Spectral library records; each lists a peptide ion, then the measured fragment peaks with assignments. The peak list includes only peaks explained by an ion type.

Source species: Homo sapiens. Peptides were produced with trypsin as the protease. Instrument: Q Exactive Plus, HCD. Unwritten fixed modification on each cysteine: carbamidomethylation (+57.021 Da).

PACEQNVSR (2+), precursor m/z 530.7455
133.043 : 11 imm(C(cam))
141.102 : 57 a2+
158.092 : 1 y1-NH3+
169.097 : 40 b2+
175.119 : 9 y1+
204.080 : 1 int. AC-CO
232.075 : 3 int. AC
245.125 : 2 y2-NH3+
262.088 : 2 int. CE-CO
262.151 : 12 y2+
290.080 : 4 int. CE
301.133 : 5 a3+
329.128 : 15 b3+
361.219 : 5 y3+
418.138 : 1 int. CEQ
430.175 : 2 a4+
437.696 : 3 y7-H2O++
438.191 : 2 y7-NH3++
446.701 : 9 y7++
458.169 : 5 b4+
458.239 : 1 y4-NH3+
475.263 : 13 y4+
482.219 : 2 y8++
521.740 : 3 p-H2O++
522.234 : 6 p-NH3++
585.314 : 1 y5-H2O+
586.296 : 3 y5-NH3+
603.322 : 26 y5+
683.242 : 1 b6-NH3+
700.272 : 3 b6+
714.354 : 4 y6-H2O+
715.343 : 2 y6-NH3+
732.364 : 37 y6+
799.343 : 2 b7+
874.381 : 3 y7-H2O+
875.369 : 6 y7-NH3+
892.394 : 100 y7+
945.425 : 2 y8-H2O+
946.410 : 4 y8-NH3+
963.431 : 87 y8+
Probability correct: 99%

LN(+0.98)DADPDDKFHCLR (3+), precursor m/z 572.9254
110.071 : 6 imm(H)
120.081 : 14 imm(F)
175.119 : 18 y1+
201.123 : 16 a2+
229.118 : 21 b2+
302.100 : 6 int. N(+0.98)DA
328.115 : 7 int. DPD
344.145 : 11 b3+
417.127 : 5 int. N(+0.98)DAD
430.736 : 5 y6++
448.232 : 6 y3+
456.206 : 3 int. PDDK
488.245 : 11 y7++
545.758 : 8 y8++
585.288 : 23 y4+
594.284 : 100 y9++
651.795 : 14 y10++
687.318 : 10 y11++
732.364 : 14 y5+
736.324 : 5 y12-NH3++
744.833 : 31 y12++
793.330 : 6 y13-H2O++
802.345 : 33 y13++
860.455 : 8 y6+
975.484 : 7 y7+
1090.514 : 4 y8+
1187.565 : 10 y9+
Probability correct: 99%

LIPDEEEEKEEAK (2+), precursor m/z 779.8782
129.102 : 2 y1-H2O+
147.112 : 2 y1+
199.180 : 18 a2+
213.087 : 4 int. PD
218.150 : 4 y2+
227.174 : 6 b2+
560.753 : 5 y9++
657.791 : 7 y11-H2O++
666.793 : 100 y11++
723.329 : 4 y12++
733.377 : 2 y6+
1120.488 : 2 y9+
1235.523 : 4 y10+
1332.588 : 20 y11+
Probability correct: 99%